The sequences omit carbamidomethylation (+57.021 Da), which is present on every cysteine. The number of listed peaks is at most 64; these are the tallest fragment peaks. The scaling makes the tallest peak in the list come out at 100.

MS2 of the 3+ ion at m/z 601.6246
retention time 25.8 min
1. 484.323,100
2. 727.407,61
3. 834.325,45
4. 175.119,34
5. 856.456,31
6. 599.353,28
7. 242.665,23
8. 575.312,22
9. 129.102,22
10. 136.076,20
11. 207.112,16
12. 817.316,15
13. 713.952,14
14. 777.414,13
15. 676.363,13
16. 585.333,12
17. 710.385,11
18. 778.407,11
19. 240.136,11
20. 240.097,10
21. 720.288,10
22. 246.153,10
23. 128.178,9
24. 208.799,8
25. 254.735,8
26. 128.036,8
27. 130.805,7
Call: KM[Oxidation]EEEGNLEQDPVLR
Reliability: almost certain
Not ruled out: nothing close
Mods: oxidation on M2
Elemental formula: C74H123N21O29S
Intensity explained: 60%
Backbone bonds with an ion: 7 of 14
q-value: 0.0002
Assignments:
* 175.12 = y(1)
* 484.32 = y(4)
* 242.67 = y(4)++
* 599.35 = y(5)
* 727.41 = y(6)
* 856.46 = y(7)
* 720.29 = b(6)
* 834.33 = b(7)
* 710.39 = y(6)-NH3

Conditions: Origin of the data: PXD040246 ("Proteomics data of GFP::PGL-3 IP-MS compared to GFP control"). The sample was prepared from Caenorhabditis elegans. Sample details: material: embryos; treatment: heat stress (26 °C); extract: GFP-Trap immunoprecipitation. Peptides were produced with trypsin as the protease. MS2 spectra: HCD, acquired on Orbitrap Exploris 480.